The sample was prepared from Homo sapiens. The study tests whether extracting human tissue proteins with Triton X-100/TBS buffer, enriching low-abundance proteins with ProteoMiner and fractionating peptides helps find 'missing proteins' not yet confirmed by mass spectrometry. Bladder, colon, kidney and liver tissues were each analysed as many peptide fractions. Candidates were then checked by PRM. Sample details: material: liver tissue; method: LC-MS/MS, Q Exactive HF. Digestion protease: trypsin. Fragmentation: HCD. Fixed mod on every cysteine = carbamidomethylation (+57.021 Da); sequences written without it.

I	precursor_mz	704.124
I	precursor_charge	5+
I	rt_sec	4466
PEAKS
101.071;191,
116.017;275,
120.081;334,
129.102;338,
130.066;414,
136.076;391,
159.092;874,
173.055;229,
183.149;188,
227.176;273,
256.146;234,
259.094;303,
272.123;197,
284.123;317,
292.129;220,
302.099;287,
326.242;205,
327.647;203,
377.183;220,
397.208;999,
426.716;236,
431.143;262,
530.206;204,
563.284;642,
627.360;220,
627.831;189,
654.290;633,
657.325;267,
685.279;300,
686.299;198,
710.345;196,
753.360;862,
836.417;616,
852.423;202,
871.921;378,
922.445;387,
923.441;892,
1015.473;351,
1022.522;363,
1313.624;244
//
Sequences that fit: {"[+42.0106]-M[+15.9949]EAIPCVVGDEEVWTSDVQYQVSPFNHGHK": 0.90}
Modifications: acetylation on the N-terminus and oxidation on M1; Monoisotopic mass: 3515.5762 Da; Cleavages seen: 9 of 29; Protein: Delta-1-pyrroline-5-carboxylate dehydrogenase, mitochondrial (ALDH4A1, P30038); Location: 61-90; Species: Homo sapiens; Precursor neutral mass: 3515.584 Da; Stretches of unproven order: M1-G9, D10-E11, V13-W14, S16-Q19, Y20-Q21, P24-K30
Annotation: y8+ 923.44, W immonium 159.09, y19+++ 753.36, y7+ 836.42, Y immonium 136.08, y16++ 922.45, y15++ 871.92, y9+ 1022.52, b9+ 1015.47, y1-H2O+ 129.10, F immonium 120.08, int(EE) 259.09, int(GDE) 302.10, y11++ 657.33, int(GDEE) 431.14, y11+ 1313.62, int(GD) 173.06, int(QY) 292.13, int(VGD) 272.12, y18+++ 710.35, Q immonium 101.07